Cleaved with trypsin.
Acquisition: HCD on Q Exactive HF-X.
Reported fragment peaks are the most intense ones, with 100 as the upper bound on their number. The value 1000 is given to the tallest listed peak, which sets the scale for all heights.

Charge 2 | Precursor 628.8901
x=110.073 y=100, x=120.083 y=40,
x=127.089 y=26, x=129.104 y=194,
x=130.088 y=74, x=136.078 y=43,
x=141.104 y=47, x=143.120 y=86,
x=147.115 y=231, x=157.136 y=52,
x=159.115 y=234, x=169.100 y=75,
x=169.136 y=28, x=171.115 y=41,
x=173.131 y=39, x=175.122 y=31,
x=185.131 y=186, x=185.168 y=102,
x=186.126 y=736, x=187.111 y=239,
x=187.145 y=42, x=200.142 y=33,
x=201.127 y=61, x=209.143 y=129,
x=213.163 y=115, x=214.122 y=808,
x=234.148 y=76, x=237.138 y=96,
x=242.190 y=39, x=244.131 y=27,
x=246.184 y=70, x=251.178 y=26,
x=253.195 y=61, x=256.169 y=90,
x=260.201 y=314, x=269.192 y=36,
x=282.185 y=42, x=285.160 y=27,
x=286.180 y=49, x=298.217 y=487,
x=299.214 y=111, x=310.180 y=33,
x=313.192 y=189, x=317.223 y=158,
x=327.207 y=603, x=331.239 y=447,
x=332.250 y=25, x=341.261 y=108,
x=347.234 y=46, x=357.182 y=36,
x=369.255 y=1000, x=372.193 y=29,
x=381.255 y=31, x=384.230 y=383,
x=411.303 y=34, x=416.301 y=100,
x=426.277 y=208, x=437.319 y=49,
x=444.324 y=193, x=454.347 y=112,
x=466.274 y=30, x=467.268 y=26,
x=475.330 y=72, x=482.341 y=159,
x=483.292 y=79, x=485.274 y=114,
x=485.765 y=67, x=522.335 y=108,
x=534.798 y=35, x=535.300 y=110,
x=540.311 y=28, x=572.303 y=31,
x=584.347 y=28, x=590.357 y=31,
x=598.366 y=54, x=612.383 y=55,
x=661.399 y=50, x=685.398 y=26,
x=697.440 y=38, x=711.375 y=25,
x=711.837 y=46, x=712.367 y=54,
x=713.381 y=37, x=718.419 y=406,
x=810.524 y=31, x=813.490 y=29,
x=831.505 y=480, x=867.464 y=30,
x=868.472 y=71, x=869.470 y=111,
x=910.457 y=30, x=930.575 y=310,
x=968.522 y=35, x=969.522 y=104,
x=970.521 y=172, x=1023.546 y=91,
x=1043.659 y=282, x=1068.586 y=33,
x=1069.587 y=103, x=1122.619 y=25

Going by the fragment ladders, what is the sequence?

Precursor at m/z 628.8901 and 2+, hence neutral mass 1255.766 Da.

y ions, from the C-terminus, starting at water plus a proton (19.018):
y1 147.115: +128.097 = K
y2 234.148: +87.033 = S
y3 347.234: +113.086 = L/I
y4 475.330: +128.096 = K
y5 590.357: +115.027 = D
y6 661.399: +71.042 = A
y7 718.419: +57.020 = G
y8 831.505: +113.086 = L/I
y9 930.575: +99.070 = V
y10 1043.659: +113.084 = L/I
Step from the final y ion to the whole peptide (MH+): 213.11 = a gap, perhaps G + R, or N + V

b series read N-terminus first; origin at a proton (1.007):
b2 214.122: +213.115 = a gap, perhaps G + R, or N + V
b3 327.207: +113.085 = L/I
b4 426.277: +99.070 = V

These steps get as far as (213.115 Da)LVLGADKLSK, leaving the gaps open. Each L may be isoleucine.

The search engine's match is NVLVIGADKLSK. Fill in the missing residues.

213.115: NV, 213.111 by calculation
Its calculated mass is 1255.750 Da, and the precursor gives 1255.766.

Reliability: 99%
Ions assigned: y1-H2O at 129.104 | y1-NH3 at 130.088 | y1 at 147.115 | a2 at 186.126 | b2 at 214.122 | y2 at 234.148 | a3 at 299.214 | b3-NH3 at 310.180 | b3 at 327.207 | y3 at 347.234 | int(IGAD) at 357.182 | int(GADK) at 372.193 | b4 at 426.277 | y4 at 475.330 | y10++ at 522.335 | y5 at 590.357 | y6 at 661.399 | y7 at 718.419 | y8-H2O at 813.490 | y8 at 831.505 | y9 at 930.575 | y10 at 1043.659